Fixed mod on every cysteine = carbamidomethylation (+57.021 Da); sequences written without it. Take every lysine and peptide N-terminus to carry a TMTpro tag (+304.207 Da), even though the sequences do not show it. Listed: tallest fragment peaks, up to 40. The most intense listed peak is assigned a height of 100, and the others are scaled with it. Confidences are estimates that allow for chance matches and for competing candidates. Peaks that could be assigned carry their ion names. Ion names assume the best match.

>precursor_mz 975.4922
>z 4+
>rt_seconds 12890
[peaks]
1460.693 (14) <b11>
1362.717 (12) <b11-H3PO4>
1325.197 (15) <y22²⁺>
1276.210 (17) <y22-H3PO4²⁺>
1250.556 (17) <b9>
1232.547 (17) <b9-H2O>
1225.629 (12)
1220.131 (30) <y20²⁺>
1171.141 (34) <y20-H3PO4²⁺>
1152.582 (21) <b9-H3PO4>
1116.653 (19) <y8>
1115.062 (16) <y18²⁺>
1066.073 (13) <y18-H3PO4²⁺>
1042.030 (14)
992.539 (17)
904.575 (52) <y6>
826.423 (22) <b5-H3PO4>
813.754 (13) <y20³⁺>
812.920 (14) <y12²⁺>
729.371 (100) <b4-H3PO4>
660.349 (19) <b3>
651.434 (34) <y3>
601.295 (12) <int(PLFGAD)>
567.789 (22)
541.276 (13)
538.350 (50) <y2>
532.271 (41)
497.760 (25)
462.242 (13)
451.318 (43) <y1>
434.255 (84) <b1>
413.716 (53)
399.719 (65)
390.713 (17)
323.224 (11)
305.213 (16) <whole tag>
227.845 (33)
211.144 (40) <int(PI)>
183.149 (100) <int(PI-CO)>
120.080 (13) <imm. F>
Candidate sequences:
- EPES(ph)PPASAPIPLFGADTIGQRS(ph)PDGPVLSK (highly likely)
Mods: phosphorylation on S4 and phosphorylation on S23; Backbone bonds with an ion: 11 of 30; Protein's organism: Homo sapiens; Neutral mass: 3897.940 Da

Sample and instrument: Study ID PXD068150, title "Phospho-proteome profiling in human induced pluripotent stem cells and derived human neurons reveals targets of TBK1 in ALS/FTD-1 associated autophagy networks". The sample analysed here came from Homo sapiens. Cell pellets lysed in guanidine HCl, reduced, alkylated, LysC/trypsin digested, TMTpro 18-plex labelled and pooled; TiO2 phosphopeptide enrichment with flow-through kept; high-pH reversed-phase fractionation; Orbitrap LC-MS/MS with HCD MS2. Digestion enzyme: trypsin. Dissociation method: HCD.